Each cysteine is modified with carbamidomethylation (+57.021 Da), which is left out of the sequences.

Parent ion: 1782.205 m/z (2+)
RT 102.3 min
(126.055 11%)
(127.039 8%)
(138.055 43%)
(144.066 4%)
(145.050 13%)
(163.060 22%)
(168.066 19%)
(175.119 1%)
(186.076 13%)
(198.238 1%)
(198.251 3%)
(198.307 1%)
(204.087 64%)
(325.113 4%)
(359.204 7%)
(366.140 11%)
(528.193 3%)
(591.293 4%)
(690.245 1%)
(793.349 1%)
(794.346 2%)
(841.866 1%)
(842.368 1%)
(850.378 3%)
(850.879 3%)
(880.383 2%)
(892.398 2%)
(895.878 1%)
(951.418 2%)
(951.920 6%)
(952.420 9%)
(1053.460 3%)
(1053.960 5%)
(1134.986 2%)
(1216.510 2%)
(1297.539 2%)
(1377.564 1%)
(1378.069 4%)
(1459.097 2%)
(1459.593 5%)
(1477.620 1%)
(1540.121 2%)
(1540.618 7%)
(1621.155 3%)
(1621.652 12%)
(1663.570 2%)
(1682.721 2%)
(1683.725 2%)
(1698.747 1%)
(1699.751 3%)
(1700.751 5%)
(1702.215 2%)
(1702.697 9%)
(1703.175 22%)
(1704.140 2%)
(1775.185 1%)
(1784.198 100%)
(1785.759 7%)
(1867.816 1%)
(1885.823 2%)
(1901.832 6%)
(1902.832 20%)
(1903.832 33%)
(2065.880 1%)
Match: IPTDMFN(HexNAc2Hex9)SSDTMPSR, 90%
Elemental formula: C140H227N21O81S2
Cleavages seen: 5 of 14
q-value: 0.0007
Neutral mass: 3562.395 Da
Residues the ladder does not order: I1-N7, S9-D10, T11-M12, P13-S14
Interpreted peaks:
m/z 175.119: y1+
m/z 359.204: y3+
m/z 591.293: y5+
m/z 793.349: y7+
m/z 880.383: y8+
m/z 138.055: oxonium HexNAc fragment
m/z 144.066: oxonium HexNAc fragment
m/z 168.066: oxonium HexNAc-2H2O
m/z 186.076: oxonium HexNAc-H2O
m/z 204.087: oxonium HexNAc
m/z 366.140: oxonium HexHexNAc
m/z 528.193: oxonium Hex2HexNAc
m/z 951.418: Y1++
m/z 1698.747: Y0+
m/z 1901.832: Y1+

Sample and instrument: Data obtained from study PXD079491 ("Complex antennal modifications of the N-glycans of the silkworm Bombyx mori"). In terms of species, the sample is from Bombyx mori. Sample conditions: extract: HILIC glycopeptide enrichment, trypsin in-solution digest. Protease: trypsin. These are HCD spectra acquired on Q Exactive HF.